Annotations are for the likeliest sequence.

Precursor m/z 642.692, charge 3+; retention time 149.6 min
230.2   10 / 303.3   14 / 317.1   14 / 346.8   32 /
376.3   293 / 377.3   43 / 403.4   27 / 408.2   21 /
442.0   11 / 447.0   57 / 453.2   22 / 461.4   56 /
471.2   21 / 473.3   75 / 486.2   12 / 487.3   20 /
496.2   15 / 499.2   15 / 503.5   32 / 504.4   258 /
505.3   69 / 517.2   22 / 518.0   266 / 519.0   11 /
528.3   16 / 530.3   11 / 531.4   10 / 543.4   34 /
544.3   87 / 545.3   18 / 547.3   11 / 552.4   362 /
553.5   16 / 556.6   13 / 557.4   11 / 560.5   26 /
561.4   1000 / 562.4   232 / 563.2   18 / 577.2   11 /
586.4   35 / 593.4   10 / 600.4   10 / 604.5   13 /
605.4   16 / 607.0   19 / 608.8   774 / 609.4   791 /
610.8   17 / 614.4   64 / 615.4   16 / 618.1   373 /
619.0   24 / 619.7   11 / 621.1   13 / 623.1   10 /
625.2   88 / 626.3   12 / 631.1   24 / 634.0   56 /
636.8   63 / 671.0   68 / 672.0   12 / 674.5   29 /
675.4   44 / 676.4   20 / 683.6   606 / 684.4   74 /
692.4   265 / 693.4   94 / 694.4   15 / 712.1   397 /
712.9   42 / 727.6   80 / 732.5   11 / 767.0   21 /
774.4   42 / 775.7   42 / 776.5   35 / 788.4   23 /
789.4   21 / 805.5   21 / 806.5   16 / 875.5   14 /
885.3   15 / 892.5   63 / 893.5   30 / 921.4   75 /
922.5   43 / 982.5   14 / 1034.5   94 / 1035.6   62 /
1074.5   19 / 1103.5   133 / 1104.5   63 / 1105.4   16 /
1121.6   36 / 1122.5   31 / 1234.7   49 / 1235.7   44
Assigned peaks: 561.4 [y3], 608.8 [b9-18(2+)], 683.6 [b10(2+)], 712.1 [b11(2+)], 618.1 [b9(2+)], 552.4 [b8-18(2+)], 376.3 [y1], 518.0 [b7(2+)], 692.4 [y4], 504.4 [y2], 562.4 [y3 iso1], 1103.5 [b8-18], 1034.5 [b7], 693.4 [y4 iso1], 544.3 [y3-17], 921.4 [b6], 505.3 [y2 iso1], 892.5 [y6], 1035.6 [b7 iso1], 447.0 [y6(2+)], 461.4 [b6(2+)], 1234.7 [b9], 1235.7 [b9 iso1], 675.4 [y4-17], 922.5 [b6 iso1], 377.3 [y1 iso1], 774.4 [b5], 1121.6 [b8], 543.4 [y3-18], 346.8 [y4(2+)], 503.5 [y7(2+)], 1122.5 [b8 iso1], 893.5 [y6 iso1], 403.4 [y5(2+)], 805.5 [y5], 676.4 [y4-17 iso1], 545.3 [y3-17 iso1]
Suggested sequence: [TMT6plex]-GIMDQFISLMGQK[TMT6plex]
How sure: 0.99
PTMs: a TMT 6/10/11-plex tag on the N-terminus and a TMT 6/10/11-plex tag on K13 | Molecular formula: C80[13C]8H146N18[15N]2O23S2 | Calculated mass: 1925.0520 Da | Explained intensity: 72% | Backbone bonds with an ion: 8 of 12 | From protein: Galactokinase (GALK1, P51570) | Protein positions: 183-195 | Organism: Homo sapiens | Cleavage: one end was not made by the enzyme | Residues the ladder does not order: G1-Q5

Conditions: The origin of the sample is Homo sapiens. Experimental condition: fraction: 17. Digestion enzyme: trypsin. Instrument: Orbitrap Fusion Lumos, CID. Expect fragment mass errors of up to 0.5 m/z.